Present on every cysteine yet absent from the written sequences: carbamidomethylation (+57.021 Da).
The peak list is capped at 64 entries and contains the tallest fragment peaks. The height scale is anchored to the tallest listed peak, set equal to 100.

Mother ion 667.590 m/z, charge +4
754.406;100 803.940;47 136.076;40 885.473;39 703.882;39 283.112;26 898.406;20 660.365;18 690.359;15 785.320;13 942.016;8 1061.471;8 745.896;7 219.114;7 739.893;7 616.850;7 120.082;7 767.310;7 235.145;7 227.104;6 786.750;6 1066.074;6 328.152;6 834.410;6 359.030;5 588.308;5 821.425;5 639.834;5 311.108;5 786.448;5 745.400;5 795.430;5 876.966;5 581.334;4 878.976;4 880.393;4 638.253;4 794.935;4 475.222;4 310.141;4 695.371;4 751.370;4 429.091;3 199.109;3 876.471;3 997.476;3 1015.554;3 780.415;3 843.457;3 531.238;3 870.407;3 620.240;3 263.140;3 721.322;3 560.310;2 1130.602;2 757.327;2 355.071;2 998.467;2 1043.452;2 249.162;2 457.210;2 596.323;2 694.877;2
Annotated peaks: [(120.082, "immonium F"), (136.076, "immonium Y"), (199.109, "internal PE-CO"), (219.114, "internal AF"), (227.104, "internal PE"), (235.145, "internal YV-CO"), (263.140, "internal YV"), (283.112, "a2"), (310.141, "internal PET-H2O"), (311.108, "b2"), (328.152, "internal PET"), (475.222, "internal PETF"), (581.334, "y10++"), (588.308, "internal PETFL"), (616.850, "y11++"), (620.240, "b5-H2O"), (638.253, "b5"), (660.365, "y12++"), (690.359, "y6-NH3"), (694.877, "y13-H2O++"), (695.371, "y13-NH3++"), (703.882, "y13++"), (721.322, "b6-CH4SO"), (745.400, "y14-H2O++"), (745.896, "y14-NH3++"), (751.370, "internal PETFLY"), (754.406, "y14++"), (757.327, "a6"), (767.310, "b6-H2O"), (785.320, "b6"), (794.935, "y15-H2O++"), (795.430, "y15-NH3++"), (803.940, "y15++"), (834.410, "b7-CH4SO"), (870.407, "a7"), (876.471, "y16-H2O++"), (876.966, "y16-NH3++"), (880.393, "b7-H2O"), (885.473, "y16++"), (898.406, "b7"), (942.016, "y17++"), (997.476, "b8-CH4SO"), (1015.554, "y18++"), (1043.452, "b8-H2O"), (1061.471, "b8"), (1066.074, "y19++"), (1130.602, "y20++")]
Putative peptide: M(ox)YPETFLYVTSSAGIRQAFREGK (confidence 99%)
Matched intensity: 89%; Protein match: Dipeptidase 1 (DPEP1, P16444); Species: Homo sapiens; Stretches of unproven order: M1-Y2, G14-K23

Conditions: Sample organism: Homo sapiens. The enzyme used for digestion was trypsin. Fragmentation used: HCD.